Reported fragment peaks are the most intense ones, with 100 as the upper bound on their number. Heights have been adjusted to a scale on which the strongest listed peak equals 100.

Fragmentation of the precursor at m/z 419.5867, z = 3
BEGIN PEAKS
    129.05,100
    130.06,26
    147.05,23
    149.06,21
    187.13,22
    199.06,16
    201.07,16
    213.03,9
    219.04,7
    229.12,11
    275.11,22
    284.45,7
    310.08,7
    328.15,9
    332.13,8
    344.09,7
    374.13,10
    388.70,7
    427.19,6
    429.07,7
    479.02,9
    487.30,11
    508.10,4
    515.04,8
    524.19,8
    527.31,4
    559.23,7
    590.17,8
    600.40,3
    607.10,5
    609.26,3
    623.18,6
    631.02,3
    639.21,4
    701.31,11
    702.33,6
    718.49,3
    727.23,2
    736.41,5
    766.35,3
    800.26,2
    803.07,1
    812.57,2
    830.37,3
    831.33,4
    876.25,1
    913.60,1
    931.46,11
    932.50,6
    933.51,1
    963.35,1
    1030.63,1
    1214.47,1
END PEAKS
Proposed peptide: IDPTETILVKK [0.99]
Modified residues: none; Molecular formula: C57H101N13O18; Calculated mass: 1255.7388 Da; Share of listed intensity explained: 51%; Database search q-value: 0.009; Neutral mass: 1255.738 Da
Fragment matches:
129.05: y1-H2O
147.05: y1
201.07: a2 or y5+++
229.12: b2
275.11: y2
374.13: y3
427.19: b4
487.30: y4
515.04: y9++
600.40: y5
639.21: b6-H2O
701.31: y6
702.33: y6 iso1
830.37: y7
931.46: y8
932.50: y8 iso1

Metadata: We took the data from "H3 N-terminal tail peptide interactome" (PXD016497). Source organism: Xenopus laevis. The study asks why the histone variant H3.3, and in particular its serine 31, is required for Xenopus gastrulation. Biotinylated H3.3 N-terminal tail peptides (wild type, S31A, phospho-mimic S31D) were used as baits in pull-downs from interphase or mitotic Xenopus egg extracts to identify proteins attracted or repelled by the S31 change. Conditions of this sample: material: egg extract; extract: biotinylated H3.3 N-terminal tail peptide pull-down, streptavidin beads. The proteins underwent trypsin digestion. The mass spectrometer used was Orbitrap Fusion, with HCD as the fragmentation method. Fragment masses are of low resolution, good to about 0.5 m/z.